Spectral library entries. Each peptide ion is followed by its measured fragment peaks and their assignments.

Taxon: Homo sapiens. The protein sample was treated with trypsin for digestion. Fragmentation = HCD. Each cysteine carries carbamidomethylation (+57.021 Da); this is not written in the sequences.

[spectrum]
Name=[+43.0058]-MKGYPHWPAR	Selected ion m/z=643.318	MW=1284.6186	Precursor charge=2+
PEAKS
mz: 763.398, int: 999 "y6"
mz: 129.102, int: 599
mz: 343.207, int: 543 "y3"
mz: 983.479, int: 542 "y8"
mz: 127.087, int: 528
mz: 199.180, int: 409
mz: 104.053, int: 393 "imm(M)"
mz: 529.289, int: 329 "y4"
mz: 472.276, int: 317
mz: 1001.530, int: 283
mz: 175.119, int: 276 "y1"
mz: 621.805, int: 260
mz: 240.170, int: 246
mz: 235.118, int: 226 "internal-PH"
mz: 360.168, int: 214 "b3"
mz: 926.457, int: 209 "y7"
mz: 786.435, int: 204
mz: 343.141, int: 196 "b3-NH3"
mz: 382.204, int: 195 "y6++"
mz: 110.072, int: 176 "imm(H)"
mz: 268.165, int: 176
mz: 303.148, int: 167 "b2"
mz: 232.075, int: 163
mz: 492.247, int: 147 "y8++"
mz: 204.080, int: 144
mz: 556.294, int: 141 "y9++"
mz: 244.092, int: 141
mz: 363.115, int: 138
mz: 333.676, int: 138 "y5++"
mz: 914.494, int: 136
mz: 673.362, int: 132
mz: 813.369, int: 130
mz: 478.207, int: 119
mz: 144.113, int: 118
mz: 634.800, int: 117 "p-NH3++"
mz: 684.330, int: 117
mz: 495.237, int: 116
mz: 1057.489, int: 115
mz: 545.303, int: 111
mz: 147.112, int: 108
mz: 257.197, int: 107
mz: 216.097, int: 106
mz: 227.175, int: 103
mz: 136.075, int: 101 "imm(Y)"
mz: 666.340, int: 100 "y5"
mz: 175.089, int: 98
mz: 130.086, int: 97
mz: 286.121, int: 94 "b2-NH3"
mz: 257.125, int: 58
mz: 120.081, int: 58
mz: 446.234, int: 57
mz: 669.377, int: 57
mz: 260.142, int: 51
mz: 258.146, int: 51
mz: 216.133, int: 50
mz: 622.819, int: 50
mz: 197.128, int: 49
mz: 1141.643, int: 49
mz: 377.181, int: 47
mz: 849.964, int: 44
mz: 452.235, int: 44
mz: 569.765, int: 43
mz: 246.154, int: 42 "y2"
mz: 667.351, int: 41
Posterior probability: 99%

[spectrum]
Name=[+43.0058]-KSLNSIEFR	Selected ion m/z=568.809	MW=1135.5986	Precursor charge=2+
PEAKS
mz: 86.097, int: 999 "imm(L/I)"
mz: 127.087, int: 715
mz: 765.387, int: 705 "y6"
mz: 322.187, int: 614 "y2"
mz: 651.344, int: 439 "y5"
mz: 84.081, int: 421 "imm(K-NH3)"
mz: 214.118, int: 325
mz: 878.468, int: 314 "y7"
mz: 451.228, int: 273 "y3"
mz: 965.507, int: 265 "y8"
mz: 175.119, int: 232 "y1"
mz: 242.113, int: 192 "b2-NH3"
mz: 173.128, int: 191 "internal-SL-CO"
mz: 144.113, int: 188 "a1"
mz: 253.130, int: 179
mz: 564.313, int: 175 "y4"
mz: 337.187, int: 169
mz: 129.102, int: 144
mz: 226.119, int: 143
mz: 748.365, int: 140 "y6-NH3"
mz: 247.119, int: 121
mz: 228.134, int: 118 "internal-LN"
mz: 547.302, int: 117
mz: 201.123, int: 112 "internal-SL"
mz: 259.140, int: 110 "b2"
mz: 110.071, int: 106
mz: 966.498, int: 106
mz: 315.166, int: 95 "internal-SLN"
mz: 120.081, int: 87 "imm(F)"
mz: 219.123, int: 79
mz: 777.380, int: 77
mz: 224.103, int: 75
mz: 476.253, int: 73
mz: 84.045, int: 72 "imm(E-H2O)"
mz: 355.195, int: 69 "b3-NH3"
mz: 187.071, int: 69
mz: 101.071, int: 67
mz: 87.056, int: 62 "imm(N)"
mz: 158.092, int: 61 "y1-NH3"
mz: 258.108, int: 61
mz: 232.139, int: 60
mz: 433.725, int: 55
mz: 100.076, int: 38
mz: 880.469, int: 38
mz: 235.118, int: 38
mz: 861.437, int: 37 "y7-NH3"
mz: 169.097, int: 36
mz: 890.458, int: 36
mz: 86.092, int: 35
mz: 866.439, int: 34
mz: 456.289, int: 33
mz: 431.228, int: 32 "y7-NH3++"
mz: 156.077, int: 32
mz: 765.254, int: 31
mz: 805.399, int: 31
mz: 571.322, int: 31
mz: 949.478, int: 31
mz: 200.139, int: 31 "internal-LN-CO"
mz: 115.087, int: 30
mz: 186.087, int: 30
mz: 372.221, int: 29 "b3"
mz: 976.462, int: 28
mz: 269.107, int: 27
mz: 622.286, int: 27
Posterior probability: 99%

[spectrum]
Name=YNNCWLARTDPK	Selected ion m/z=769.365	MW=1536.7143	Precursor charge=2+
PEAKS
mz: 244.166, int: 999 "y2"
mz: 1294.562, int: 778 "b10"
mz: 136.076, int: 217 "imm(Y)"
mz: 986.536, int: 116 "y8"
mz: 1277.532, int: 106 "b10-NH3"
mz: 278.114, int: 95 "b2"
mz: 147.112, int: 94 "y1"
mz: 1260.617, int: 86 "y10"
mz: 800.462, int: 83 "y7"
mz: 1146.573, int: 76 "y9"
mz: 129.103, int: 65 "y1-H2O"
mz: 226.155, int: 59 "y2-H2O"
mz: 1261.666, int: 54
mz: 1017.489, int: 52
mz: 1278.583, int: 48
mz: 687.388, int: 47
mz: 233.092, int: 43
mz: 1142.515, int: 43
mz: 1222.622, int: 41
mz: 1131.549, int: 37
mz: 616.354, int: 35
mz: 130.086, int: 33 "y1-NH3"
mz: 1147.615, int: 33
mz: 1385.673, int: 32
mz: 392.156, int: 32 "b3"
mz: 261.089, int: 32 "b2-NH3"
mz: 801.482, int: 32
mz: 903.442, int: 31
mz: 461.179, int: 29
mz: 1038.559, int: 26
mz: 1447.908, int: 20
mz: 862.198, int: 20
mz: 1282.666, int: 19
mz: 1272.663, int: 19
mz: 617.583, int: 19
mz: 357.612, int: 18
mz: 409.182, int: 18
mz: 742.088, int: 18
mz: 1425.985, int: 18
mz: 182.122, int: 18
mz: 213.535, int: 17
mz: 213.554, int: 17
mz: 829.351, int: 17
mz: 233.963, int: 17
mz: 159.358, int: 16
mz: 116.071, int: 16
mz: 438.052, int: 16
mz: 188.390, int: 16
mz: 228.790, int: 16
mz: 175.177, int: 16
mz: 218.452, int: 15
mz: 101.107, int: 15 "imm(K)"
mz: 102.172, int: 15
mz: 113.688, int: 13
Posterior probability: 99%

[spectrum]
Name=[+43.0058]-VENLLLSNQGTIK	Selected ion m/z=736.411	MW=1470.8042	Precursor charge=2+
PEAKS
mz: 386.167, int: 999 "b3"
mz: 860.483, int: 918 "y8"
mz: 747.400, int: 847 "y7"
mz: 499.251, int: 742 "b4"
mz: 973.568, int: 658 "y9"
mz: 244.093, int: 472 "internal-EN"
mz: 143.082, int: 426 "b1"
mz: 272.124, int: 394 "b2"
mz: 343.161, int: 324
mz: 660.368, int: 229 "y6"
mz: 147.113, int: 227 "y1"
mz: 471.256, int: 221 "a4"
mz: 418.266, int: 213 "y4"
mz: 226.082, int: 202 "internal-EN-H2O"
mz: 357.177, int: 186 "internal-ENL"
mz: 842.473, int: 159 "y8-H2O"
mz: 200.139, int: 155
mz: 583.284, int: 150
mz: 425.239, int: 144
mz: 729.389, int: 140 "y7-H2O"
mz: 260.197, int: 133 "y2"
mz: 229.118, int: 131
mz: 130.086, int: 127 "y1-NH3"
mz: 546.325, int: 114 "y5"
mz: 339.166, int: 110 "internal-ENL-H2O"
mz: 129.102, int: 108 "y1-H2O"
Posterior probability: 99%